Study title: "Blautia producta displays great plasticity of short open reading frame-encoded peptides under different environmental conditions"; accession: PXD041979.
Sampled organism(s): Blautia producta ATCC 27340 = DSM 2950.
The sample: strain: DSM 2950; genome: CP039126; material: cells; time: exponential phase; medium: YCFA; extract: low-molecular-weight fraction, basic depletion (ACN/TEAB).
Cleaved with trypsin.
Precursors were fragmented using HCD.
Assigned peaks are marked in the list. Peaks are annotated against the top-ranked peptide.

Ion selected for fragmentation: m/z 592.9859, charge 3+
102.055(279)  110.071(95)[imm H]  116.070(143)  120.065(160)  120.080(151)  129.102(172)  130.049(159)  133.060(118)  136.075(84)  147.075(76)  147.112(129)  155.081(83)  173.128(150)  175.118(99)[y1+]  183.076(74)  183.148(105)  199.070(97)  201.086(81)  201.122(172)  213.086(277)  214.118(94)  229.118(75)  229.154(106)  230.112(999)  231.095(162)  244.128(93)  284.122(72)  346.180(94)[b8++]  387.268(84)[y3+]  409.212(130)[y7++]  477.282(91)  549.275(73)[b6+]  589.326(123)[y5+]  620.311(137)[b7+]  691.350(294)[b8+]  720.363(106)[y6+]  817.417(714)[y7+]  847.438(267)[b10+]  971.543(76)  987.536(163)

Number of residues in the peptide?
18 residues in total.

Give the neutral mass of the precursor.
Multiplying (m/z − 1.00728) by 3 gives a neutral mass of 1775.936 Da.

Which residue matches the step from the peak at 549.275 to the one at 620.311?
The gap comes to 71.036. The residue that fits is alanine (A), residue mass 71.037.

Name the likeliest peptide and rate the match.
* HVSPAGAAVGLPMSDVLR (firm)